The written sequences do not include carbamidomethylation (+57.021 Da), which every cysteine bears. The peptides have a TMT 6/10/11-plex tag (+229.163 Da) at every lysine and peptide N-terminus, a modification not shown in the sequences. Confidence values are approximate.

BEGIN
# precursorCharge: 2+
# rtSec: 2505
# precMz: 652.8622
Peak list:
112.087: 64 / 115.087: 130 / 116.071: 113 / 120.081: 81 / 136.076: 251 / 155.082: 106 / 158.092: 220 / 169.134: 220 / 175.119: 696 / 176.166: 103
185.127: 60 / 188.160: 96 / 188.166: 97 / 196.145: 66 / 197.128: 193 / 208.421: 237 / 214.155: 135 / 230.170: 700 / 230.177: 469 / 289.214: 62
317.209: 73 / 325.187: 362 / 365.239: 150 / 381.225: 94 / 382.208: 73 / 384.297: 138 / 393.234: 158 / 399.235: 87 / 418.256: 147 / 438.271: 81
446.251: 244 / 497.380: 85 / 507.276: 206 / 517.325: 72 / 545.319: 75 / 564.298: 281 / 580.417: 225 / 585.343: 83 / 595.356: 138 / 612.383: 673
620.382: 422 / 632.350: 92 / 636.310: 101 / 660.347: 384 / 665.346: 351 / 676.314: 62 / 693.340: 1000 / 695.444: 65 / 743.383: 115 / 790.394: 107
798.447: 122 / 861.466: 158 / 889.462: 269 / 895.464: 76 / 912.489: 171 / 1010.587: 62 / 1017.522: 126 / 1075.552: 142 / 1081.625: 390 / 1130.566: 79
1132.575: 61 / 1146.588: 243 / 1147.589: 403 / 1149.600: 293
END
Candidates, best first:
1. YNGEPVQIR 0.99
Modified residues: only the fixed ones; Error: +0.8 ppm; Backbone bonds with an ion: 8 of 8; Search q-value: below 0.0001; Protein match: Villin-1 (VIL1, P09327); Protein positions: 470-478; Taxon: Homo sapiens; Neutral mass: 1303.710 Da; Residues whose order the peaks leave open: none
Explained peaks: 693.340 = b4, 230.170 = tag ion, 175.119 = y1, 612.383 = y5, 325.187 = PVQ internal, 665.346 = a4, 564.298 = b3, 889.462 = b6, 136.076 = imm Y, 158.092 = y1-NH3, 507.276 = b2, 912.489 = y8, 393.234 = b1, 861.466 = a6, 365.239 = a1, 595.356 = y5-NH3, 1017.522 = b7, 798.447 = y7, 790.394 = b5, 399.235 = y3-NH3, 438.271 = PVQI internal, 895.464 = y8-NH3, 112.087 = imm R-NH3, 676.314 = b4-NH3

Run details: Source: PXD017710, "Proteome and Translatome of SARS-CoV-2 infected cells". The analysed material came from Homo sapiens. Conditions of this sample: run type: fraction series; material: cells; fraction: 2. Peptides were produced with trypsin as the protease. MS/MS on Q Exactive HF, fragmentation by HCD.